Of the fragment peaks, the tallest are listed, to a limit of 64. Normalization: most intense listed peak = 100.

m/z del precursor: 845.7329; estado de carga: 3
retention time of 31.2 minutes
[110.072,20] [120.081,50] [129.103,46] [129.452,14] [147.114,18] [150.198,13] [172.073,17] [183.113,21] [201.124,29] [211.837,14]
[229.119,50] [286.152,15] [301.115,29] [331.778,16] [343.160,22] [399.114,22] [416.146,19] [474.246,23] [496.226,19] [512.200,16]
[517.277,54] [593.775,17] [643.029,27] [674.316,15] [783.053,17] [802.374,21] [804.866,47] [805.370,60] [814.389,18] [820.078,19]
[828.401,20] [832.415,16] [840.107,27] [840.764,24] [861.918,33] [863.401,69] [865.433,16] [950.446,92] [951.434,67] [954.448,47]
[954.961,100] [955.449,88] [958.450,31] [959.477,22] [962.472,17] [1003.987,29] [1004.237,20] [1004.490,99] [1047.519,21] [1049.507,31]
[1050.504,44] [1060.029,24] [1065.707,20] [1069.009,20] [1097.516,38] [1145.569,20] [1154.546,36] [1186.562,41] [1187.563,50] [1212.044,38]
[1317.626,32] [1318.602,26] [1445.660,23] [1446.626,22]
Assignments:
* 474.246 = y4
* 863.401 = y7 +PYE
* 950.446 = y8 +S
* 1049.507 = y9 +V
* 1186.562 = y10 +H
* 593.775 = y10++
* 1317.626 = y11 +M
* 1445.660 = y12 +Q
* 804.866 = y13++ +Y
* 954.448 = y15++ +WL
* 1003.987 = y16++ +V
* 229.119 = b2 +ID
* 343.160 = b3 +N
* 512.200 = b5-NH3
* 958.450 = b16-NH3++
* 201.124 = a2
* 301.115 = internal NGE
* 110.072 = immonium H
* 805.370 = y13++ M+1
* 1187.563 = y10 M+1
What it could be: {"IDNGEVWLYQMHVSPYEQGNR": "firm, 99%"}
Precursor mass error: +4.7 ppm | Bonds covered: 12 of 20 | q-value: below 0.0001 | Organism: Acididesulfobacillus acetoxydans

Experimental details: Derived from Acididesulfobacillus acetoxydans. Experimental condition: strain: DSM 29876; material: cells; medium: anoxic basal medium with glycerol and yeast extract; time: mid-exponential phase; treatment: nitrate as electron acceptor (20 mM nitrate). Proteins were subjected to digestion with trypsin. Instrument: Orbitrap Exploris 480 (fragmentation by HCD).